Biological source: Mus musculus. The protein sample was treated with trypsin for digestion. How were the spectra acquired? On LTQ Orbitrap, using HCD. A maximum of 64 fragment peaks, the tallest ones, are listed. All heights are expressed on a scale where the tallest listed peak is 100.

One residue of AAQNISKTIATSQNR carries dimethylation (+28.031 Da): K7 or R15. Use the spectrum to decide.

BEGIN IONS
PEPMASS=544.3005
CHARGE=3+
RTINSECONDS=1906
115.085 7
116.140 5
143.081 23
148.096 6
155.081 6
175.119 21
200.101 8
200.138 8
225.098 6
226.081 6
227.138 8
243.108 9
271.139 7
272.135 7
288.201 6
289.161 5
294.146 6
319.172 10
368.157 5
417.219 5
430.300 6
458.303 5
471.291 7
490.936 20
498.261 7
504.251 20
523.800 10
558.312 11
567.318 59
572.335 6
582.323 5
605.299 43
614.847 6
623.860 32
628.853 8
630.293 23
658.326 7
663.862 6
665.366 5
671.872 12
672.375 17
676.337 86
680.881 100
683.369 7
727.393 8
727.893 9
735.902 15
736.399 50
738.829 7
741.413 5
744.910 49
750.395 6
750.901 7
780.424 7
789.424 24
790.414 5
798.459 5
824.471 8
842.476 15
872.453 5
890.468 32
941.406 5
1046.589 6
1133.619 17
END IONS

It sits on K7: AAQNISK[+28.0313]TIATSQNR. When tested against y5 at 605.299, y6 at 676.337 and y8 at 890.468, the placement at K7 holds and the placement at R15 does not.

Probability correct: 90%
Ion assignments: 115.085 is a2; 143.081 is b2; 175.119 is y1; 200.101 is int(AQ); 243.108 is int(QN); 271.139 is b3; 272.135 is y2-NH3; 289.161 is y2; 294.146 is y5-H2O++; 368.157 is b4-NH3; 417.219 is y3; 471.291 is int(NISK[+28.0313]); 498.261 is b5; 504.251 is y4; 523.800 is y9++; 558.312 is y10-H2O++; 567.318 is y10++; 605.299 is y5; 614.847 is y11-H2O++; 623.860 is y11++; 658.326 is y6-H2O; 671.872 is b13++; 672.375 is y12-NH3++; 676.337 is y6; 680.881 is y12++; 735.902 is y13-H2O++; 736.399 is y13-NH3++; 741.413 is b7; 744.910 is y13++; 780.424 is y14++; 789.424 is y7; 824.471 is b8-H2O; 842.476 is b8; 872.453 is y8-H2O; 890.468 is y8; 1046.589 is y9; 1133.619 is y10